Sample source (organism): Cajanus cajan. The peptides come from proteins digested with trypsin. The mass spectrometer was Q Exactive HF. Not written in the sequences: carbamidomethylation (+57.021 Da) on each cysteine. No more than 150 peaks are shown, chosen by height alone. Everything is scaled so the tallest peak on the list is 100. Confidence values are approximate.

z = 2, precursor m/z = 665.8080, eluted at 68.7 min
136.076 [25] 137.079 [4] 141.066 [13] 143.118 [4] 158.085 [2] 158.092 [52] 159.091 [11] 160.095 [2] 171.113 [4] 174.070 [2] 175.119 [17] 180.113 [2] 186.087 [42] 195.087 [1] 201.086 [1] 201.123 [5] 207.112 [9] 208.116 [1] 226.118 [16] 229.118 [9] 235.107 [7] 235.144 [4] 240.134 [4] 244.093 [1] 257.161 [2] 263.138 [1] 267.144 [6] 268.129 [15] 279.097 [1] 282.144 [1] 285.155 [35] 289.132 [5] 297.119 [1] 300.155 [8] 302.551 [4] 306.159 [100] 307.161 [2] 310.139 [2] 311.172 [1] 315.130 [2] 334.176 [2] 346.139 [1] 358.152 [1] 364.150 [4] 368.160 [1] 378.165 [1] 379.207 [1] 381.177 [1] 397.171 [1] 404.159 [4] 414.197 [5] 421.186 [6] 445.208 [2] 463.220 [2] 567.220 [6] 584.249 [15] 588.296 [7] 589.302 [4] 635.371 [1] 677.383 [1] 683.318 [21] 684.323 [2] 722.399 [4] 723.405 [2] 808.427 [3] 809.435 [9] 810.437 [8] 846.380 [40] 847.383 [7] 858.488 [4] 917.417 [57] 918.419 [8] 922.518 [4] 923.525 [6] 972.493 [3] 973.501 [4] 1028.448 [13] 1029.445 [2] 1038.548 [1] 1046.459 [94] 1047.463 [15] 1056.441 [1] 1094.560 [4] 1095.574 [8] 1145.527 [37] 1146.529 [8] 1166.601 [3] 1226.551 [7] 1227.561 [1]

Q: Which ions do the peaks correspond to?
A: 175.12 -> y1, 306.16 -> y2, 421.19 -> y3, 584.25 -> y4, 683.32 -> y5, 846.38 -> y6, 917.42 -> y7, 1046.46 -> y8, 1145.53 -> y9, 186.09 -> b2, 285.16 -> b3, 414.20 -> b4, 289.13 -> y2-17, 404.16 -> y3-17, 567.22 -> y4-17, 1028.45 -> y8-18, 267.14 -> b3-18, 268.13 -> b3-17, 397.17 -> b4-17, 158.09 -> a2, 257.16 -> a3, 143.12 -> int. AV-28, 171.11 -> int. AV, 201.09 -> int. EA, 201.12 -> int. VE-28, 207.11 -> int. AY-28, 229.12 -> int. VE, 235.11 -> int. AY, 235.14 -> int. YV-28, 263.14 -> int. YV, 279.10 -> int. YD, 282.14 -> int. AVE-18, 300.16 -> int. AVE, 334.18 -> int. AYV, 346.14 -> int. EAY-18, 364.15 -> int. EAY, 378.17 -> int. VYD, 463.22 -> int. VEAY, 136.08 -> Y immonium, 137.08 -> Y immonium iso1, 208.12 -> int. AY-28 iso1, 307.16 -> y2 iso1, 684.32 -> y5 iso1, 847.38 -> y6 iso1, 918.42 -> y7 iso1, 1029.45 -> y8-18 iso1, 1047.46 -> y8 iso1, 1146.53 -> y9 iso1

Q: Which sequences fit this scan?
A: NAVEAYVYDMR
Posterior probability: 0.99
Not ruled out: none

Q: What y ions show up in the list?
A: y1, y2, y3, y4, y5, y6, y7, y8 and y9.

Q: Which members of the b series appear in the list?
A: b2, b3 and b4.